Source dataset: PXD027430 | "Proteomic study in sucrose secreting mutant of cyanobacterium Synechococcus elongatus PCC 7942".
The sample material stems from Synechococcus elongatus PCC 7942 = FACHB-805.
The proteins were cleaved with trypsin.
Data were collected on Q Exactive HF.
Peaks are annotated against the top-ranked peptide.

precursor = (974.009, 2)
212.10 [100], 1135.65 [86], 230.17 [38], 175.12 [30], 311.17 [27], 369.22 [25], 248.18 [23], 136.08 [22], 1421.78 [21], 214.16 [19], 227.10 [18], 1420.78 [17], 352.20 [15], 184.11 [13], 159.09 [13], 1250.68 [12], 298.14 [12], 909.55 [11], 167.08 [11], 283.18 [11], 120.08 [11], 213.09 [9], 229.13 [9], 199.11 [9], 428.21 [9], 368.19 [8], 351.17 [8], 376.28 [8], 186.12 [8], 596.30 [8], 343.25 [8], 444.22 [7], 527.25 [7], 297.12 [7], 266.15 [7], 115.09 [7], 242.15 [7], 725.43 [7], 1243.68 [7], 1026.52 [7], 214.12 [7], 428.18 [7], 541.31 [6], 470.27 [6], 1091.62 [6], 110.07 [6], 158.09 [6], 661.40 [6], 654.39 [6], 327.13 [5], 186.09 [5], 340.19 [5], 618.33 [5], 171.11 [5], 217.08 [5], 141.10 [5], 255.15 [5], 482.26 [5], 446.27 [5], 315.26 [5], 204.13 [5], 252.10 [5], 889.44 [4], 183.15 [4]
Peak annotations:
175.12: y1 +R
369.22: y3 +PP
470.27: y4 +T
541.31: y5 +A
654.39: y6 +L
725.43: y7 +A
909.55: y9 +AL
1135.65: y11 +PE
1250.68: y12 +D
1420.78: y14 +GL
217.08: b2 +TD
428.18: b4 +PN
527.25: b5 +V
158.09: y1-NH3
255.15: y2-NH3
352.20: y3-NH3
446.27: y9-H2O^2
298.14: internal PEA
311.17: internal PNV
327.13: internal DPN
368.19: internal PNVG
482.26: internal PEALA
596.30: internal PNVGLD
1421.78: y14 M+1
Hits:
* TDPNVGLDPEALALATPPR (prob. 0.99)
PTMs: none
Formula: C85H139N23O29
Calculated mass: 1946.0109 Da
Share of listed intensity explained: 42%
Bond coverage: 12 of 18
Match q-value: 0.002
From protein: Photosystem II extrinsic protein V (psbV, Q31LM9)